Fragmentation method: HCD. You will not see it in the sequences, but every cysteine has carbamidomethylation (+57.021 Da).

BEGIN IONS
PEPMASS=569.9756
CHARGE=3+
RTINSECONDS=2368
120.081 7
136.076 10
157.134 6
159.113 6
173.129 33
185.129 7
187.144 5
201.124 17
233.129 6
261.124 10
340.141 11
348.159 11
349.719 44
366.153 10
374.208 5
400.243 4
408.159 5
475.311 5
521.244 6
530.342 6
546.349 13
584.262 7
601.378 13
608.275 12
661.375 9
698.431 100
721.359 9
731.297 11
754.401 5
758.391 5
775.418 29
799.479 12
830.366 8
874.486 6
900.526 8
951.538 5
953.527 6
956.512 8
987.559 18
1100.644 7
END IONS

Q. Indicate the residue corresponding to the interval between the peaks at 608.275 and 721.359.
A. The residue matching the gap of 113.084 is leucine or isoleucine (L/I), residue mass 113.084.

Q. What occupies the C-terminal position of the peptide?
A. N = asparagine.

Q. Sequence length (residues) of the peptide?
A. The peptide has 15 residues.

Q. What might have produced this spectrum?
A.
1. TVM[Oxidation]PYISTTPAKLRN - 99%

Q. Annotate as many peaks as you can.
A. 136.076 (Y immonium) | 173.129 (a2) | 201.124 (b2) | 233.129 (internal PY-CO) | 261.124 (internal PY) | 348.159 (b3) | 349.719 (y6 2+) | 374.208 (internal PYI) | 400.243 (y7 2+) | 408.159 (internal M[Oxidation]PY) | 521.244 (internal M[Oxidation]PYI) | 530.342 (y4) | 601.378 (y5) | 608.275 (b5) | 698.431 (y6) | 721.359 (b6) | 754.401 (y13 2+) | 799.479 (y7) | 900.526 (y8) | 987.559 (y9) | 1100.644 (y10)